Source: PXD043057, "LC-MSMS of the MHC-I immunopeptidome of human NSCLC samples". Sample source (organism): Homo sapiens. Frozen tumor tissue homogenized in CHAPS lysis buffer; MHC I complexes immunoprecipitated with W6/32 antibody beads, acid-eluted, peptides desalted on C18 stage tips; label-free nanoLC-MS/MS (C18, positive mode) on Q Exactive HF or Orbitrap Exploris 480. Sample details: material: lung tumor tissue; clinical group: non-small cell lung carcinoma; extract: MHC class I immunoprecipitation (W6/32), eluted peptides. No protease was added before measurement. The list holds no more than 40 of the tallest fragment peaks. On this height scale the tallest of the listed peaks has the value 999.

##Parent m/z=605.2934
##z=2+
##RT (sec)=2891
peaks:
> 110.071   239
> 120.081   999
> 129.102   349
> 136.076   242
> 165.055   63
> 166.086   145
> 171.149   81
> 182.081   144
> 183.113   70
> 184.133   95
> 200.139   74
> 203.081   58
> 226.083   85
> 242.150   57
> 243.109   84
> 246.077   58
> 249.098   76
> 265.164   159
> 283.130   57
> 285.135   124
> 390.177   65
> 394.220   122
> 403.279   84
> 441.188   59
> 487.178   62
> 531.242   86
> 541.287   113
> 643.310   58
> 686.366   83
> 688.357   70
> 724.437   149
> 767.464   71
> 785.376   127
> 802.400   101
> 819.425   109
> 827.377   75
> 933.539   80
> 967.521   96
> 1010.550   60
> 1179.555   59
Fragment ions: 166.086 is y1 +F; 394.220 is b3 +KQH; 541.287 is b4 +F; 688.357 is b5 +F; 802.400 is b6 +N; 390.177 is y3-18; 785.376 is b6-17; 110.071 is Imm-H; 120.081 is Imm-F
Putative peptide: KQHFFNQNF 99%
Mods: none | Precursor mass error: -0.4 ppm | Explained intensity: 40% | Protein: NTF2-related export protein 2 (NXT2, Q9NPJ8) | Protein positions: 106-114 | Taxon: Homo sapiens